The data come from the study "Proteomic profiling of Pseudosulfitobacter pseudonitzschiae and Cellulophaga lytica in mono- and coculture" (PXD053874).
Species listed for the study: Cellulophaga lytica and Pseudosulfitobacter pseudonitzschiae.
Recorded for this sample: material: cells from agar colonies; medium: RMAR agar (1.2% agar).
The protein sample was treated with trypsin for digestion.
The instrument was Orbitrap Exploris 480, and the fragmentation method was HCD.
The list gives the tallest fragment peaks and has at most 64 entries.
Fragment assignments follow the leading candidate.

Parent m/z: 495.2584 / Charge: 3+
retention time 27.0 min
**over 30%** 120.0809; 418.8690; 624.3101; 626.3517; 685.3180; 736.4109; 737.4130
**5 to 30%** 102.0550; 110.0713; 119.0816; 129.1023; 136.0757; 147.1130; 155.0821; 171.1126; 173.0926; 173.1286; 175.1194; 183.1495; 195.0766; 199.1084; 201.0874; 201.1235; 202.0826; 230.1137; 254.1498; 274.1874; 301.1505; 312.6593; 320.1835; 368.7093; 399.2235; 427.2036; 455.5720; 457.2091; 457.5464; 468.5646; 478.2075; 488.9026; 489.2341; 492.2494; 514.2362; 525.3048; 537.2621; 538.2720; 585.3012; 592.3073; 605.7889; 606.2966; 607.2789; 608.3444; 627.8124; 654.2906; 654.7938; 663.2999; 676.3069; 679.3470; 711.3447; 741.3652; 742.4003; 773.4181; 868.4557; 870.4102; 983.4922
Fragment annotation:
* 624.3101 = y5
* 120.0809 = F immonium
* 626.3517 = b6
* 711.3447 = y6
* 312.6593 = y5^2
* 606.2966 = y5-H2O
* 608.3444 = b6-H2O
* 110.0713 = H immonium
* 773.4181 = b7
* 129.1023 = y1-H2O
* 478.2075 = internal PENH
* 525.3048 = internal PLSLN
* 199.1084 = b2
* 171.1126 = a2
* 399.2235 = b4
* 147.1130 = y1
* 607.2789 = y5-NH3
* 102.0550 = E immonium
Best candidate: TPLSLNFSPENHK
How sure: 99%
Runners-up: nothing close
Precursor error: +4.5 ppm; Share of listed intensity explained: 35%; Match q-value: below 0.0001; Protein match: Peptidoglycan glycosyltransferase (Celly_1413, F0RHX6); Location: 262-274; Taxon: Cellulophaga lytica; Measured neutral mass: 1482.753 Da; Order not fixed by the main ion series: T1-P2, L3-S4, L5-N6, P9-H12